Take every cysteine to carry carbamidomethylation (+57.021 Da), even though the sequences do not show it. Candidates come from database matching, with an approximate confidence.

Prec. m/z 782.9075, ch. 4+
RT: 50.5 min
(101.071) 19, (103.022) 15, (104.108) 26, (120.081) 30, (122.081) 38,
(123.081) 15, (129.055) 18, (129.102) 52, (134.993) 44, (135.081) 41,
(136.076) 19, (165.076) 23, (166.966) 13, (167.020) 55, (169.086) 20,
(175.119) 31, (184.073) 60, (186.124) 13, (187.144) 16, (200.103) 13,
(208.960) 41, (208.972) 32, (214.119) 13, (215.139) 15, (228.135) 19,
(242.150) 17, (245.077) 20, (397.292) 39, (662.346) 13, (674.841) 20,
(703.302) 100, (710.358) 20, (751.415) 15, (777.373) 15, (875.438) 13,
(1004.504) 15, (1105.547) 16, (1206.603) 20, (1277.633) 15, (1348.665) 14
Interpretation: LKQLQINVDEAQDTLAAATTNLDETEKR
Confidence: 90%
Theoretical neutral mass: 3127.5997 Da; Precursor mass error: +0.4 ppm; Cleavages seen: 9 of 27; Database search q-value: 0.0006; Order not fixed by the main ion series: L1-L15, N21-L22, E24-K27
Matched peaks:
101.071,Imm-Q
175.119,y1
662.346,y5
674.841,y12 2+
710.358,y13 2+
777.373,y6
1004.504,y8
1105.547,y9
1206.603,y10
1277.633,y11
1348.665,y12

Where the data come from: Biological source: Macrostomum lignano. Experimental condition: strain: DV1. Proteolysis was carried out with trypsin. Note that the data were acquired on Q Exactive with HCD fragmentation.